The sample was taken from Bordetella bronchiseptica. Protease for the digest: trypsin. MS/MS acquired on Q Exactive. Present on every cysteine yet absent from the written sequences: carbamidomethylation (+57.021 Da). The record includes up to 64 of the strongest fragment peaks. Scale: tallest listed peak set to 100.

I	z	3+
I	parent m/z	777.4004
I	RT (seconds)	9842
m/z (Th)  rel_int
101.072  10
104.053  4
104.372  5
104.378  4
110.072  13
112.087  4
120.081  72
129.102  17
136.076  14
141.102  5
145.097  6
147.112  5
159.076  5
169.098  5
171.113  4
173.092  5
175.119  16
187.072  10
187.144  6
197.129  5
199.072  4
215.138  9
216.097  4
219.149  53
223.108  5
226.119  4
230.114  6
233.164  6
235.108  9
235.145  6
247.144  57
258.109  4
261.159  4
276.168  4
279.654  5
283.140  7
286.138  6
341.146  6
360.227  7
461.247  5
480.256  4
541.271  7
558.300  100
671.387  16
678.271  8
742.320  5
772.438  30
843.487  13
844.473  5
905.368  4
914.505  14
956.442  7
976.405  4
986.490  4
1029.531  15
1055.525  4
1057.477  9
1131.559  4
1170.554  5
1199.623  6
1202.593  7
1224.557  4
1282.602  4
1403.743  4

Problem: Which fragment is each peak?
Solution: 175.119 y1, 276.168 y2, 461.247 y4, 558.300 y5, 279.654 y5++, 671.387 y6, 772.438 y7, 914.505 y9, 1029.531 y10, 1199.623 y12, 1403.743 y14, 247.144 b2, 360.227 b3, 1131.559 b10, 1202.593 b11, 541.271 y5-NH3, 219.149 a2, 141.102 internal-PA-CO, 145.097 internal-AT-CO, 159.076 internal-DA-CO, 169.098 internal-PA, 171.113 internal-AV, 173.092 internal-AT, 187.072 internal-DA, 187.144 internal-IT-CO, 197.129 internal-IT-H2O, 215.138 internal-IT, 216.097 internal-SQ, 233.164 internal-FI-CO, 258.109 internal-DAA, 261.159 internal-FI, 283.140 internal-PAN, 286.138 internal-AVD, 101.072 Q immonium, 110.072 H immonium, 112.087 R-NH3 immonium, 120.081 F immonium

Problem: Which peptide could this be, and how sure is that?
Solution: VFITSQNHGFAVDAATLPANTR
Probability correct: 0.99
Not ruled out: none

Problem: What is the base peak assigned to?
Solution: The annotation at m/z 558.300 is y5, which stands for the last 5 residues (PANTR), charge 1+.

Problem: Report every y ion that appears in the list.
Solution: y1, y2, y4, y5, y6, y7, y9, y10, y12 and y14.

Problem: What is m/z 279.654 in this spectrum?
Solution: m/z 279.654 is due to y5++, that is, the last 5 residues (PANTR), charge 2+.

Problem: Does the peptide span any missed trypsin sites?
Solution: No site was missed.